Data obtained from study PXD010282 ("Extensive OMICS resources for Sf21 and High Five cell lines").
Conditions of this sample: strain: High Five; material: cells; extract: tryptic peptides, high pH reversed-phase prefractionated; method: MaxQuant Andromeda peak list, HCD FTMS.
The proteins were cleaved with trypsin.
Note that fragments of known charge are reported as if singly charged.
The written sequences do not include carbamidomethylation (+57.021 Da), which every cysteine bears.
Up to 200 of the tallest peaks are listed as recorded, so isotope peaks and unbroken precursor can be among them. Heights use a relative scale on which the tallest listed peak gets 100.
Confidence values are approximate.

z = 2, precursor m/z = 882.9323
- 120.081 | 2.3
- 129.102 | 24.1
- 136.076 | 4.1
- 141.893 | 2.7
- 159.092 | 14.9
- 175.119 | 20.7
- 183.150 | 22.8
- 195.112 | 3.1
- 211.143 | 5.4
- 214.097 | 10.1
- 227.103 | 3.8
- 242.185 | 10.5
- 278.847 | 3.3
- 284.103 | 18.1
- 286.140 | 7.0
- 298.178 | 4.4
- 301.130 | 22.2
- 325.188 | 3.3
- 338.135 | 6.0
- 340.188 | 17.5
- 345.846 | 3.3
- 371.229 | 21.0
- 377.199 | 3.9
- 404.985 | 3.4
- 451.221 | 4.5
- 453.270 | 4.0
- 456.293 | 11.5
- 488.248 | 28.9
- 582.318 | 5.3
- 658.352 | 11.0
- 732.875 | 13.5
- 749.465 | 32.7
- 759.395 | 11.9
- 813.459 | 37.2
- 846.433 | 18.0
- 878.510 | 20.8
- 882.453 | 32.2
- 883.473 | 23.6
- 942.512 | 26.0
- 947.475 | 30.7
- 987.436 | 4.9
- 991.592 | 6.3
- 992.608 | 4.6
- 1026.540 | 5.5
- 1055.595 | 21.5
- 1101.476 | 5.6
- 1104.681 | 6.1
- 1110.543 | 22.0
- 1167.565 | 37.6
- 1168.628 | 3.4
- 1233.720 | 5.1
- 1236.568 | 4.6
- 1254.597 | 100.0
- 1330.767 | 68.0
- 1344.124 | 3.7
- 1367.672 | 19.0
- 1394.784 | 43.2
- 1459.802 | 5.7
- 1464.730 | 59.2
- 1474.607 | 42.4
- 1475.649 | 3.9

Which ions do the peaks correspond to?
{"175.12": "y1 +R", "488.25": "y4 +PTD", "658.35": "y6 +GL", "759.40": "y7 +T", "846.43": "y8 +S", "947.48": "y9 +T", "1110.54": "y10 +Y", "1167.57": "y11 +G", "1254.60": "y12 +S", "1367.67": "y13 +L", "1464.73": "y14 +P", "732.88": "y14^2+", "301.13": "b2 +WN", "284.10": "b2-NH3", "183.15": "int(PL-CO)", "211.14": "int(PL)", "298.18": "int(PLS)", "325.19": "int(NPL)", "136.08": "imm. Y", "159.09": "imm. W"}

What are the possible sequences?
WNPLSGYTSTGLPTDR (prob. 99%)